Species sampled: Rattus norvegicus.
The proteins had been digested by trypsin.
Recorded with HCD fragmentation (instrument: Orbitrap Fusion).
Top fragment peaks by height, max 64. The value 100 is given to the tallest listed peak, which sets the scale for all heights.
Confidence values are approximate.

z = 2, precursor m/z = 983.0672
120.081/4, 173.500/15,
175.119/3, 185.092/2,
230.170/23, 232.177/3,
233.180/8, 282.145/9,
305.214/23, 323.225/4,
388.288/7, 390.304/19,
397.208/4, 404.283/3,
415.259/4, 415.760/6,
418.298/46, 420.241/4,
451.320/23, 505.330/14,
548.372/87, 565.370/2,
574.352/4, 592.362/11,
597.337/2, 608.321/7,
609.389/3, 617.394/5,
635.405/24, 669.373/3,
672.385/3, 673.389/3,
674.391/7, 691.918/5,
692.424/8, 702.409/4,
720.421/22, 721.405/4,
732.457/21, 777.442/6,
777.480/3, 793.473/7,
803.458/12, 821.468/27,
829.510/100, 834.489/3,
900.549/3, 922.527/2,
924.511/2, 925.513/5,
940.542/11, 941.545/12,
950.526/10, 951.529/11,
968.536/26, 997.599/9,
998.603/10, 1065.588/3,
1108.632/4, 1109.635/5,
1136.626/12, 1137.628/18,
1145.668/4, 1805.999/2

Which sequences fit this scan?
#1 (tmtpro)-ISSQTFPAPPSPK(tmtpro) (prob. 0.99)

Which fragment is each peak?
{"imm(F)": 120.08, "internal PS": 185.09, "internal PPS": 282.15, "whole tag": 305.21, "a(1)": 390.30, "b(1)": 418.30, "y(1)": 451.32, "b(2)": 505.33, "y(2)": 548.37, "b(3)-H2O": 574.35, "b(3)": 592.36, "y(3)-H2O": 617.39, "y(3)": 635.41, "a(4)": 692.42, "b(4)-H2O": 702.41, "b(4)": 720.42, "y(4)": 732.46, "a(5)": 793.47, "b(5)-H2O": 803.46, "b(5)": 821.47, "y(5)": 829.51, "y(6)": 900.55, "a(6)": 940.54, "a(6) isotope": 941.55, "b(6)-H2O": 950.53, "b(6)-H2O isotope": 951.53, "b(6)": 968.54, "y(7)": 997.60, "y(7) isotope": 998.60, "b(7)": 1065.59, "a(8)": 1108.63, "a(8) isotope": 1109.64, "b(8)": 1136.63}

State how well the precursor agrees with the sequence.
The calculated value is m/z 983.0687, and the resulting error is -1.5 ppm.